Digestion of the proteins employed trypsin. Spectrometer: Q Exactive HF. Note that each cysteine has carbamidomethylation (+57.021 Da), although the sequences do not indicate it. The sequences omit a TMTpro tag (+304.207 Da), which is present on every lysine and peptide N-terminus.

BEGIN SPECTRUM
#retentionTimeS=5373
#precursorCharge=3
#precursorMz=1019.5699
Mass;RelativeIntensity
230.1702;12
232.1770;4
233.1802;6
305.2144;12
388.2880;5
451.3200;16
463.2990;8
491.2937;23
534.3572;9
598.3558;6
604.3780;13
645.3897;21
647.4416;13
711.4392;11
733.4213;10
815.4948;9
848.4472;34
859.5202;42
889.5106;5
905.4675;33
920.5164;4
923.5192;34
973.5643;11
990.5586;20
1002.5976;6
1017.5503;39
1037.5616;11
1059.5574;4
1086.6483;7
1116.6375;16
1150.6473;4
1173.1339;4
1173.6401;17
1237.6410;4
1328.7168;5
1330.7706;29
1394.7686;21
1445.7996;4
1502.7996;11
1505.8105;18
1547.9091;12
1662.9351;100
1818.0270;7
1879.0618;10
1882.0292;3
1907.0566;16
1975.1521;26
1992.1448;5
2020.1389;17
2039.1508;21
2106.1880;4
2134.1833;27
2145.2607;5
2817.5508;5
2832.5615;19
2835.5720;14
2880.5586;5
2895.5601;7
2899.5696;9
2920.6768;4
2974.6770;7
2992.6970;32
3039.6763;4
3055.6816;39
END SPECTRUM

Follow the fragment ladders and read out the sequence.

The neutral mass calculated from the precursor m/z 1019.5699 and charge 3+ is 3055.688 Da.

y fragments, read from the C-terminus, starting with one water and one proton (19.018):
y1 451.3200: +432.3022 = K(+304.21)
y2 598.3558: +147.0358 = M(+15.99)
y3 711.4392: +113.0834 = L/I
y5 923.5192: +212.0800 = perhaps D + P (order unknown)
y6 1037.5616: +114.0424 = N
y7 1150.6473: +113.0857 = L/I
y9 1394.7686: +244.1213 = perhaps F + P, or L/I + M (order unknown)
y? 2039.1508: +644.3822 = an open gap
Going from the last y ion to the whole peptide (MH+): 1017.54 = an open gap

Series: b; read from: N-terminus; start: a proton (1.007):
b1 491.2937: +490.2864 = W with the terminal +304.21
b2 604.3780: +113.0843 = L/I
b3 733.4213: +129.0433 = E
b4 848.4472: +115.0259 = D
b5 905.4675: +57.0203 = G
b? 1547.9091: +642.4416 = an open gap
b? 1662.9351: +115.0260 = D
b? 1907.0566: +244.1215 = perhaps F + P, or L/I + M (order unknown)
b? 2020.1389: +113.0823 = L/I
b? 2134.1833: +114.0444 = N

From b 905.4675, y 2039.1508 and the neutral mass: 113.08 = L/I
From b 1547.9091, y 2039.1508 and the neutral mass: 529.36 = perhaps K(+304.21) + P (order unknown)

Result: WLEDGL<529.36>D<244.1215>LN<212.0800>LM[Oxidation]K, incomplete where a mass is shown. Any L could be I.

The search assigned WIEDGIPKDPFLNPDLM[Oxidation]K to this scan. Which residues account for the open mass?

529.36 Da is PK[TMTpro], whose residues add up to 529.355.
244.1215 Da is PF, whose residues add up to 244.121.
212.0800 Da is PD, whose residues add up to 212.080.
Total: 3055.687 Da calculated, 3055.688 Da from the precursor.

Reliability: 0.99
Ions assigned: whole tag (305.2144), y1+ (451.3200), a1+ (463.2990), b1+ (491.2937), y2-CH4SO+ (534.3572), y2+ (598.3558), b2+ (604.3780), int. PKD (645.3897), y3-CH4SO+ (647.4416), y3+ (711.4392), b3+ (733.4213), b4+ (848.4472), y5-CH4SO+ (859.5202), int. PKDPF (889.5106), b5+ (905.4675), y5+ (923.5192), y6-CH4SO+ (973.5643), int. PKDPFL (1002.5976), y6+ (1037.5616), y7-CH4SO+ (1086.6483), y7+ (1150.6473), b15++ (1173.6401), y9-CH4SO+ (1330.7706), y9+ (1394.7686), y10-CH4SO+ (1445.7996), b8+ (1547.9091), b9+ (1662.9351), a11+ (1879.0618), b11+ (1907.0566), y12-CH4SO+ (1975.1521), a12+ (1992.1448), b12+ (2020.1389), y12+ (2039.1508), a13+ (2106.1880), b13+ (2134.1833), y14-CH4SO+ (2145.2607)